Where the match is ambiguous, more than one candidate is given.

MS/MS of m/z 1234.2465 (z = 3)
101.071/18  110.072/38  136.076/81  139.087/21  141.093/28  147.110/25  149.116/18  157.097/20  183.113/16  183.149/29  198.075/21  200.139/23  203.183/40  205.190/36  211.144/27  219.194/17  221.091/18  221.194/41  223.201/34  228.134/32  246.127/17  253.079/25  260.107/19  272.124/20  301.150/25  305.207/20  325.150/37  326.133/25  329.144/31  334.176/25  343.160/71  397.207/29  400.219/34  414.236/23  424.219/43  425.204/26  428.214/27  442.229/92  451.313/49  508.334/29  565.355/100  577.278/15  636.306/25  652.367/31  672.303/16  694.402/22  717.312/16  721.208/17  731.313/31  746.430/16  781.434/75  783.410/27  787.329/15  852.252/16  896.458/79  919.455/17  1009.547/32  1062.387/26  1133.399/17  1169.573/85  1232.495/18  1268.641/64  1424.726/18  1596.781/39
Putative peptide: QVDVPIMTNDDC[Carbamidomethyl]DAVYGIVGNGVVC[Carbamidomethyl]IDSEGGK[iTRAQ8plex]
Reliability: 0.90
Could also be: none close
Modified residues: carbamidomethylation on C12, carbamidomethylation on C25 and an iTRAQ 8-plex tag on K32; Explained intensity: 60%; Bonds covered: 15 of 31; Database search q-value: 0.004; Source protein: Chymotrypsin BII (P36178); Position in protein: 185-216; Residues whose order the peaks leave open: Q1-V2, P5-I6, T8-N21, G22-V23
Peak identities:
- y1, 451.313
- y2, 508.334
- y3, 565.355
- y4, 694.402
- y5, 781.434
- y6, 896.458
- y7, 1009.547
- y8, 1169.573
- y9, 1268.641
- y11, 1424.726
- b2, 228.134
- b3, 343.160
- b4, 442.229
- b6, 652.367
- b7, 783.410
- b3-18, 325.150
- b3-17, 326.133
- b4-18, 424.219
- b4-17, 425.204
- a1, 101.071
- a2, 200.139
- a4, 414.236
- internal VG, 157.097
- internal PI-28, 183.149
- internal PI, 211.144
- internal YG, 221.091
- internal VC[Carbamidomethyl], 260.107
- internal AVY, 334.176
- internal PIMTND, 672.303
- imm(Y), 136.076

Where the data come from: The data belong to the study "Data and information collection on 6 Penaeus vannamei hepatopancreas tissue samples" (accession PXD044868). The biological material was derived from Penaeus vannamei. The sample was digested using trypsin. The instrument used was Q Exactive HF.